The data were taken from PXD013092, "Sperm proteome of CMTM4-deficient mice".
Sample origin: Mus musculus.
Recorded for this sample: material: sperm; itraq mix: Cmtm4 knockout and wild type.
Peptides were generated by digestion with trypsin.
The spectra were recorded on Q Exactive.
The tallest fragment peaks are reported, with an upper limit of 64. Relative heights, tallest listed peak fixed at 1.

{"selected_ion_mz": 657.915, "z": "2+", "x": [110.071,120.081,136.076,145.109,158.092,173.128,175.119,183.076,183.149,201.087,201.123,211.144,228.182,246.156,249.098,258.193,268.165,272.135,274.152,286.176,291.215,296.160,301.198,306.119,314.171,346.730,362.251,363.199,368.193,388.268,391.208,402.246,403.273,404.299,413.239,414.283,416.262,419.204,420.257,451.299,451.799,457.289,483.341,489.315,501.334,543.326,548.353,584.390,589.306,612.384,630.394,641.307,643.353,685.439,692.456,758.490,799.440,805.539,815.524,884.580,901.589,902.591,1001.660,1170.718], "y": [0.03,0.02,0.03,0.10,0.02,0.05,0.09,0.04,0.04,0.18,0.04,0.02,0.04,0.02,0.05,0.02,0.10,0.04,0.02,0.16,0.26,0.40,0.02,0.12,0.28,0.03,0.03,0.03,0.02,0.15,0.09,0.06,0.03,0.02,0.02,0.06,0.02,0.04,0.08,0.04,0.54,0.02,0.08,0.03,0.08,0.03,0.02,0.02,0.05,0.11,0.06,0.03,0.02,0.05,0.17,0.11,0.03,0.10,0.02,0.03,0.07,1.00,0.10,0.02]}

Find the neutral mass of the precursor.
The value is 1313.815 Da, the product of (m/z − 1.00728) and 2.

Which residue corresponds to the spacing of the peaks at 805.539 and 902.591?
The separation is 97.052, consistent with proline (P) at residue mass 97.053.

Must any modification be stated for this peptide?
Yes, specifically acetylation on the N-terminus, an iTRAQ 4-plex tag on K7 and an iTRAQ 4-plex tag on K9.

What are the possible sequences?
#1 (ac)-ASLVPLK(itraq4)EK(itraq4) (confidence 99%)

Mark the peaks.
[(145.109, "whole tag"), (173.128, "int SL-CO"), (183.076, "b2-H2O"), (183.149, "int PL-CO"), (201.087, "b2"), (201.123, "int SL"), (211.144, "int PL"), (286.176, "a3"), (291.215, "y1"), (296.160, "b3-H2O"), (314.171, "b3"), (402.246, "y2-H2O"), (403.273, "y4++"), (413.239, "b4"), (420.257, "y2"), (451.799, "y5++"), (483.341, "int PLK(itraq4)"), (501.334, "y6++"), (612.384, "int PLK(itraq4)E"), (692.456, "y3"), (805.539, "y4"), (884.580, "y5-H2O"), (902.591, "y5"), (1001.660, "y6")]

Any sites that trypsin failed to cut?
1 (after K7).

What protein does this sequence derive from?
ATP synthase F(0) complex subunit f, mitochondrial (Atp5mf, P56135), residues 2 to 10.